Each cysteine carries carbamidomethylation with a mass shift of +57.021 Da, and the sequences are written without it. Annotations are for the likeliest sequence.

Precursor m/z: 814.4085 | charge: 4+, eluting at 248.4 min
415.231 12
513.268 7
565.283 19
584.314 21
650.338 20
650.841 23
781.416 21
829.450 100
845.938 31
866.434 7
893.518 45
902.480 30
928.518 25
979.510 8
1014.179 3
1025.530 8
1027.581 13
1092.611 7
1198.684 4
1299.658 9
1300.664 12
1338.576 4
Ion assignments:
| m/z | ion |
|---|---|
| 845.938 | y15^2 |
| 902.480 | y16^2 |
| 781.416 | y14^2 |
| 979.510 | y8 |
| 1092.611 | y9 |
| 866.434 | y7 |
| 1338.576 | b11 |
Best candidate: SQEEFFHTFNALLEGGQQVILTSDRYPK - 0.90
Chemical formula: C147H220N38O46
Theoretical neutral mass: 3253.6044 Da
Share of listed intensity explained: 25%
Cleavages seen: 7 of 27
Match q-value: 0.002
Protein: Chromosomal replication initiator protein DnaA (dnaA, P0A116)
Location: 285-312
Species: Pseudomonas putida
Measured neutral mass: 3253.605 Da
Residues whose order the peaks leave open: S1-A11, G15-V19, T22-K28

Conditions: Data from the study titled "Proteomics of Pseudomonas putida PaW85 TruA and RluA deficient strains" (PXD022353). The sample is from Pseudomonas putida KT2440. The sample: strain: PaW85 (KT2440 isogenic); material: whole cells; genotype: truA deletion; medium: M9 glucose + casamino acids; time: mid-log phase. Enzyme: trypsin. Acquired on LTQ Orbitrap XL.